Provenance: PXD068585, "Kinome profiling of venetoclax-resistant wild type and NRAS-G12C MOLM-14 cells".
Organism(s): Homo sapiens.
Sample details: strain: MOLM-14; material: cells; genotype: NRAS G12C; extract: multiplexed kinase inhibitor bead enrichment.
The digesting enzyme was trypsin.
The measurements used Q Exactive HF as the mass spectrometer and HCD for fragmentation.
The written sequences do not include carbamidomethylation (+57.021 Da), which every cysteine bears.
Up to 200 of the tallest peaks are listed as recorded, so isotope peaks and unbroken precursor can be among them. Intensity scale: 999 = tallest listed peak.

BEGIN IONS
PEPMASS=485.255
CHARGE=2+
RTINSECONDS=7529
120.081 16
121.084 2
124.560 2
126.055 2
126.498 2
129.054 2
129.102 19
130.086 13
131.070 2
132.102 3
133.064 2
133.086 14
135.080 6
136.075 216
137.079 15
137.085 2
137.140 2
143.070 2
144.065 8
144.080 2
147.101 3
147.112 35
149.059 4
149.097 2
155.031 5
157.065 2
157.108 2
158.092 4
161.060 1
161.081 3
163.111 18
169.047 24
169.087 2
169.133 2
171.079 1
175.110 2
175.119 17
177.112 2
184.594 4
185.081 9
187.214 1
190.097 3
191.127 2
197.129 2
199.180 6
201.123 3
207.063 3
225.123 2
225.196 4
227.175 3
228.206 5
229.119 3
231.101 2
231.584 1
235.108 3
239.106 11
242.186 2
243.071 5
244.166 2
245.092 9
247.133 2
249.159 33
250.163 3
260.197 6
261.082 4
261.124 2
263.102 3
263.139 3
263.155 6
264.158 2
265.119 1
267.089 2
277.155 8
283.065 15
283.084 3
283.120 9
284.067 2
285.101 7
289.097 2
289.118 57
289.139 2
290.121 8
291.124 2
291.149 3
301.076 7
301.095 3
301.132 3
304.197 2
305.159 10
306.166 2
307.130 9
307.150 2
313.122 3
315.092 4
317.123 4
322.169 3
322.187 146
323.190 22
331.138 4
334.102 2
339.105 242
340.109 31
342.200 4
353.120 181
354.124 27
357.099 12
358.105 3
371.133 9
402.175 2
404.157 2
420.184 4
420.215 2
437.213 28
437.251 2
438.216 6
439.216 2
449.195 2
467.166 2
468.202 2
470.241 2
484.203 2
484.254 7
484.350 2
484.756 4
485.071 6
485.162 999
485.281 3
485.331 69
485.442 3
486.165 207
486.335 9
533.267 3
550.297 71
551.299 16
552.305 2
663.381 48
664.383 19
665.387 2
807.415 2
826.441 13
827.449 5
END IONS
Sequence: [+42.0106]-TYLLDFR (confidence 90%)
Modified residues: acetylation on the N-terminus | Bonds covered: 6 of 6 | Species: Homo sapiens
Explained peaks: 120.081 -> imm F | 121.084 -> imm F 13C | 136.075 -> imm Y | 137.079 -> imm Y 13C | 144.065 -> b1 | 157.108 -> y1-H2O | 158.092 -> y1-NH3 | 175.119 -> y1 | 199.180 -> internal LL-CO | 201.123 -> internal LD-CO | 227.175 -> internal LL | 229.119 -> internal LD | 235.108 -> internal DF-CO | 249.159 -> internal YL-CO | 250.163 -> internal YL-CO 13C | 263.102 -> internal DF | 277.155 -> internal YL | 289.118 -> b2-H2O | 290.121 -> b2-H2O 13C | 291.124 -> b2-H2O 13C2 | 305.159 -> y2-NH3 | 307.130 -> b2 | 322.187 -> y2 | 323.190 -> y2 13C | 342.200 -> internal LLD | 420.184 -> y3-NH3 | 420.215 -> b3 | 437.213 -> y3 | 438.216 -> y3 13C | 439.216 -> y3 13C2 | 533.267 -> y4-NH3 | 550.297 -> y4 | 551.299 -> y4 13C | 552.305 -> y4 13C2 | 663.381 -> y5 | 664.383 -> y5 13C | 665.387 -> y5 13C2 | 826.441 -> y6 | 827.449 -> y6 13C